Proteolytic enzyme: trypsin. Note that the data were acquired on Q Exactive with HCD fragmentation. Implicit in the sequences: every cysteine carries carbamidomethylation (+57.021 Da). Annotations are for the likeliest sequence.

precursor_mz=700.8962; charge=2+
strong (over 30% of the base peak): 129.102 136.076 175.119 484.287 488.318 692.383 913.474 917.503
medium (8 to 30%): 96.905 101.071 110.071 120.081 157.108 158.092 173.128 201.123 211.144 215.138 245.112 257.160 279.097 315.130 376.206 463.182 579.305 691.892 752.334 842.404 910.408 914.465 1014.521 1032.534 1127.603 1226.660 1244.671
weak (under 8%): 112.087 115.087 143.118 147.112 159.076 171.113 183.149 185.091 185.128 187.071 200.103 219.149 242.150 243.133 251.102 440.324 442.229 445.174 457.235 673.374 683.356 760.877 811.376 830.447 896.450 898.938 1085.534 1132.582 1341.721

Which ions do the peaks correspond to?
175.119 y1 +R; 488.318 y4 +TIV; 917.503 y8; 1032.534 y9 +D; 1244.671 y11 +LV; 484.287 b4; 913.474 b8; 457.235 b8²⁺; 1014.521 b9 +T; 1127.603 b10 +I; 1226.660 b11 +V; 157.108 y1-H2O; 158.092 y1-NH3; 257.160 y2-NH3; 896.450 b8-NH3; 691.892 precursor-H2O²⁺; 692.383 precursor-NH3²⁺; 215.138 int. TI; 101.071 immonium Q; 112.087 immonium R-NH3

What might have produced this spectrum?
1) RLVDVSQDTIVR	0.99